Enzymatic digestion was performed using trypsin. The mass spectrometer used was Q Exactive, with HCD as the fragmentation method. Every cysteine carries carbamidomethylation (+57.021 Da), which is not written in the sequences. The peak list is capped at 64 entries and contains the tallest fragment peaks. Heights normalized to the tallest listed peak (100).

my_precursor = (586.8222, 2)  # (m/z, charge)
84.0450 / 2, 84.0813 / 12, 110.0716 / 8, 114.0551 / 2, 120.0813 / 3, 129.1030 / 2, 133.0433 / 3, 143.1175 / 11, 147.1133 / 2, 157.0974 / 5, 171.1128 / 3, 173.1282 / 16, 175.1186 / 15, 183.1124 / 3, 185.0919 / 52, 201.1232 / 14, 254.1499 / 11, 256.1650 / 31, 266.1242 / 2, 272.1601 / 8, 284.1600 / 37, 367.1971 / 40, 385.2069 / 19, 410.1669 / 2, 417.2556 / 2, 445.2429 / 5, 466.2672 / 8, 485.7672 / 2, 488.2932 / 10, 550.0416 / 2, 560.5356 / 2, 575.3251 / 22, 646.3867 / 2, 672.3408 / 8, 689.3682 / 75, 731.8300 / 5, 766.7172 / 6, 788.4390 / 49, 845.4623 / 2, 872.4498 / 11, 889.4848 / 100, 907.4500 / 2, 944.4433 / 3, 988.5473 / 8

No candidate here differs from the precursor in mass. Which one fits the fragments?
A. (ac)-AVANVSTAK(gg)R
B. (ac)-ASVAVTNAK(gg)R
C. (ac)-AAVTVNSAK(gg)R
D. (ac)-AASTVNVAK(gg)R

C = (ac)-AAVTVNSAK(gg)R. Match counts for b and y ions: 7 for A, 4 for B, 13 for C and 6 for D.

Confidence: firm, 99%
Assignments: {"175.1186": "y1", "417.2556": "y2", "488.2932": "y3", "575.3251": "y4", "689.3682": "y5", "788.4390": "y6", "889.4848": "y7", "445.2429": "y7++", "988.5473": "y8", "114.0551": "b1", "185.0919": "b2", "284.1600": "b3", "385.2069": "b4", "672.3408": "y5-NH3", "872.4498": "y7-NH3", "367.1971": "b4-H2O", "466.2672": "b5-H2O", "157.0974": "a2", "256.1650": "a3", "143.1175": "internal AV-CO", "171.1128": "internal AV", "173.1282": "internal VT-CO", "183.1124": "internal VT-H2O", "201.1232": "internal VT", "254.1499": "internal AVT-H2O", "272.1601": "internal AVT"}